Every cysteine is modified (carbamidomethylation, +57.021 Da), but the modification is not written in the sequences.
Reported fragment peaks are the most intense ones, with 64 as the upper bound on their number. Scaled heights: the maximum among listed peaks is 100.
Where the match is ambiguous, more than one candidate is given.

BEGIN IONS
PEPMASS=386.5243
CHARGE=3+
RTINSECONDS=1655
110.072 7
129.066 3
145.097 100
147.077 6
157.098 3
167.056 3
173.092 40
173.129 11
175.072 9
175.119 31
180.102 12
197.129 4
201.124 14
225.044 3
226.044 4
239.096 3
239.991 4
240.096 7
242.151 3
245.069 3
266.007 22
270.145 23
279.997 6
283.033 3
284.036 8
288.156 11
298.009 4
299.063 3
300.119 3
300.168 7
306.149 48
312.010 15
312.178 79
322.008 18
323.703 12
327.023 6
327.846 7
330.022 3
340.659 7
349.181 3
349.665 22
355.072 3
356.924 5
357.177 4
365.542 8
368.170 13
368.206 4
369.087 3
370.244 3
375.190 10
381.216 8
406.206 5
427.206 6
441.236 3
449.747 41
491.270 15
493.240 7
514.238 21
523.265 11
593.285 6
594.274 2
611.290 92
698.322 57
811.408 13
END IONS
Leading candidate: TASSLSPSDHR
Confidence in the match: 0.99
Molecular formula: C46H76N16O19 | Monoisotopic mass: 1156.5473 Da | Precursor mass error: +3.3 ppm | Matched intensity: 69% | Source protein: Glycerophosphodiester phosphodiesterase domain-containing protein 5 (GDPD5, Q8WTR4) | Residues: 322-332
Labelled peaks: 175.119 (y1); 312.178 (y2); 427.206 (y3); 514.238 (y4); 611.290 (y5); 306.149 (y5^2+); 698.322 (y6); 349.665 (y6^2+); 811.408 (y7); 406.206 (y7^2+); 493.240 (y9^2+); 173.092 (b2); 593.285 (y5-H2O); 340.659 (y6-H2O^2+); 145.097 (a2); 147.077 (int SS-CO); 173.129 (int SL-CO); 175.072 (int SS); 201.124 (int SL); 270.145 (int SSL-H2O); 288.156 (int SSL); 300.119 (int PSD); 375.190 (int SSLS); 110.072 (Imm-H)

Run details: The sample under study is from Homo sapiens. Fragmentation was carried out by HCD.